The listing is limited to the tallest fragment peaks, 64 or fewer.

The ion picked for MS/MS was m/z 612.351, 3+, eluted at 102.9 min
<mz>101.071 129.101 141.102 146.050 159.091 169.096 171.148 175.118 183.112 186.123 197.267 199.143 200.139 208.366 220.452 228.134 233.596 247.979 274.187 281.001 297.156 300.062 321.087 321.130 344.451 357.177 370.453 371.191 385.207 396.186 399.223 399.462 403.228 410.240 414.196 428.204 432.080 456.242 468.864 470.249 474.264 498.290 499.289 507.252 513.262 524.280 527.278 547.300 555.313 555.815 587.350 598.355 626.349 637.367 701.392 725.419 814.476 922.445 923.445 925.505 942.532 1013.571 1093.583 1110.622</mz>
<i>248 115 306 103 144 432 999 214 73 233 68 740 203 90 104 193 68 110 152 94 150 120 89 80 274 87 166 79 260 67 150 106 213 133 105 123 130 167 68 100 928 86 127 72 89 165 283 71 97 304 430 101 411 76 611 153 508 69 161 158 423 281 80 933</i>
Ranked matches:
  VVADIAGVPAQINIAEVR (confidence 99%)
Modified residues: none
Theoretical neutral mass: 1834.0312 Da
Cleavages seen: 14 of 17
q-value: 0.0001
Source protein: Small ribosomal subunit protein uS3 (rpsC, P0A7V5)
Measured neutral mass: 1834.031 Da
What each peak is: {"y1+": 175.118, "y2+": 274.187, "y3+": 403.228, "y4+": 474.264, "y5+": 587.350, "y6+": 701.392, "y7+": 814.476, "y8+": 942.532, "y9+": 1013.571, "y10+": 1110.622, "y10++": 555.815, "b2+": 199.143, "b4+": 385.207, "b5+": 498.290, "b7+": 626.349, "b8+": 725.419, "y8-NH3+": 925.505, "y10-NH3++": 547.300, "a2+": 171.148, "a7+": 598.355, "internal PA-CO": 141.102, "internal PA": 169.096, "internal IN-CO": 200.139, "internal IN": 228.134, "internal PAQ": 297.156, "internal DIAG": 357.177, "internal ADIA": 371.191, "internal VADI": 399.223, "internal PAQI": 410.240, "internal PAQIN": 524.280, "internal PAQINI": 637.367, "Q immonium": 101.071}

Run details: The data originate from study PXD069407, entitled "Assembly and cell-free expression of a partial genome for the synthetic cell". Conditions of this sample: material: cell-free expression reaction (PURE system); time: 16 h at 37 °C; extract: tryptic digest. Digested with trypsin. The data come from Q Exactive.